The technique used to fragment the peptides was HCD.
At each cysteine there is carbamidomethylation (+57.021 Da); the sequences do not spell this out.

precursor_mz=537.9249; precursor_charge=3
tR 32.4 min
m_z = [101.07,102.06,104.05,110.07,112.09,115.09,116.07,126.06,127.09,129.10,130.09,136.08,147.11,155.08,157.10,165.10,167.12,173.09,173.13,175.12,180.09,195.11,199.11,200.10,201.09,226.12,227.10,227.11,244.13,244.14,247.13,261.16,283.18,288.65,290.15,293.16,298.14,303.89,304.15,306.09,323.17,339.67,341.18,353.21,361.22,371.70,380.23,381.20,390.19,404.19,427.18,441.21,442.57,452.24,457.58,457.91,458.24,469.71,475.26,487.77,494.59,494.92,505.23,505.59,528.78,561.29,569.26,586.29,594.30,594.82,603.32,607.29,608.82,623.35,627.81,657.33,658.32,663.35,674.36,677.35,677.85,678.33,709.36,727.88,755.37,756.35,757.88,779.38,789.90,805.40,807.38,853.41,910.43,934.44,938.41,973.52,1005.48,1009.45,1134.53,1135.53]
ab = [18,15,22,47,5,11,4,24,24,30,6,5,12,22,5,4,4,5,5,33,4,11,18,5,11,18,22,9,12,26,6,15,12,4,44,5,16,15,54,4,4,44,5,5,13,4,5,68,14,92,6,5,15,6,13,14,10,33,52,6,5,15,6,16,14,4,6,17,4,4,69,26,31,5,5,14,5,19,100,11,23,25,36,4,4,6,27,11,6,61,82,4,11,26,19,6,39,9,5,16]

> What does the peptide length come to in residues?
Length: 14 residues.

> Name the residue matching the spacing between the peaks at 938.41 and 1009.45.
The gap comes to 71.04. The residue that fits is alanine (A), residue mass 71.04.

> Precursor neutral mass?
The calculation (m/z − 1.00728) × 3 returns 1610.753 Da.

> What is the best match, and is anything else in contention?
- SRHPEAEMAQNSVR: high

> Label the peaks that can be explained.
101.07 -> Q immonium, 102.06 -> E immonium, 104.05 -> M immonium, 110.07 -> H immonium, 112.09 -> R-NH3 immonium, 173.09 -> int EA-CO, 175.12 -> y1, 199.11 -> int PE-CO, 200.10 -> int AQ, 201.09 -> int EA, 227.10 -> int PE, 227.11 -> b2-NH3, 244.14 -> b2, 293.16 -> y5-H2O++, 298.14 -> int PEA, 304.15 -> b5++, 339.67 -> b6++, 353.21 -> a3, 361.22 -> y3, 381.20 -> b3, 404.19 -> b7++, 427.18 -> int PEAE, 458.24 -> y4-NH3, 469.71 -> b8++, 475.26 -> y4, 505.23 -> b9++, 569.26 -> b10++, 586.29 -> y5-NH3, 603.32 -> y5, 607.29 -> b5, 657.33 -> y6-NH3, 674.36 -> y6, 678.33 -> b6, 779.38 -> a7, 805.40 -> y7, 807.38 -> b7, 910.43 -> a8, 934.44 -> y8, 938.41 -> b8, 1005.48 -> y9, 1009.45 -> b9, 1134.53 -> y10

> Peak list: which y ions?
y1, y3, y4, y5, y6, y7, y8, y9 and y10.

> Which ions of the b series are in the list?
b2, b3, b5, b6, b7, b8, b9 and b10.

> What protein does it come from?
Junction plakoglobin (JUP, P14923), residues 464 to 477.